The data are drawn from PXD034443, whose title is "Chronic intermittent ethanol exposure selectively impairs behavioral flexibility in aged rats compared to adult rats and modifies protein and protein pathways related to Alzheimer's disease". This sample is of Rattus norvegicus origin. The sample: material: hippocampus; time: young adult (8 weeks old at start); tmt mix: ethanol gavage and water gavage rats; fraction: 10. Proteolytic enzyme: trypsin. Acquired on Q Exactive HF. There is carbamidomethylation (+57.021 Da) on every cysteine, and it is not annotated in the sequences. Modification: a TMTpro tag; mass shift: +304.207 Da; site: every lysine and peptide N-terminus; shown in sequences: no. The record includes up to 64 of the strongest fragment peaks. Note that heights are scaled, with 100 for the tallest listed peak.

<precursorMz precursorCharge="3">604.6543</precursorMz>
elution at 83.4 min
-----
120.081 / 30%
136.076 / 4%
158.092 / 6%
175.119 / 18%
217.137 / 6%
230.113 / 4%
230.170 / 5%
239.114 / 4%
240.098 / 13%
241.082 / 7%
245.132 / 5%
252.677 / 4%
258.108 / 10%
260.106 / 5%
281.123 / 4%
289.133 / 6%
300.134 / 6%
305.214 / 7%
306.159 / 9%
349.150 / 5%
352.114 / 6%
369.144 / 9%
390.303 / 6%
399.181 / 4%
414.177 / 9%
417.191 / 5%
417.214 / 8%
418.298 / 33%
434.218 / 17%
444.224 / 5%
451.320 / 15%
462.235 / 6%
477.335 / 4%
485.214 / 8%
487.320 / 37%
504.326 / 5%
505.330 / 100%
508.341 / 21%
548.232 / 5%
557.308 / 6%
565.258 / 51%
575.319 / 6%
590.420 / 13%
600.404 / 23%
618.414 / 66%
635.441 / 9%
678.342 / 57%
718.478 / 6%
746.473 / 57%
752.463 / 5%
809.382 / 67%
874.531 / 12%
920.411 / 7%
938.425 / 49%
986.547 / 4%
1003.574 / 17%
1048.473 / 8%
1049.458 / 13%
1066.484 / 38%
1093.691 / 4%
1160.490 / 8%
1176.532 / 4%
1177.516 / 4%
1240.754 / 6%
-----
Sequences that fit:
#1 LSLQQEMLMQMR | 0.99
Modifications: only the fixed ones | Formula: C70[13C]7H135N19[15N]2O22S3 | Precursor mass error: -1.0 ppm | Bond coverage: 11 of 11 | Source protein: Calmodulin-regulated spectrin-associated protein 2 (Camsap2, D4AEC2) | Protein positions: 895-906 | Protein's organism: Rattus norvegicus | Precursor neutral mass: 1810.941 Da | Stretches of unproven order: none
Annotation:
158.092: y1-NH3
175.119: y1
217.137: internal ML-CO
230.113: internal QE-CO
240.098: internal QE-H2O
245.132: internal ML
258.108: internal QE
260.106: internal MQ
289.133: y2-NH3
305.214: intact tag
306.159: y2
390.303: a1
417.191: y3-NH3
418.298: b1
434.218: y3
477.335: a2
487.320: b2-H2O
505.330: b2
548.232: y4-NH3
565.258: y4
590.420: a3
600.404: b3-H2O
618.414: b3
678.342: y5
718.478: a4
746.473: b4
809.382: y6
874.531: b5
920.411: y7-H2O
938.425: y7
986.547: b6-NH3
1003.574: b6
1048.473: y8-H2O
1049.458: y8-NH3
1066.484: y8
1176.532: y9-H2O
1177.516: y9-NH3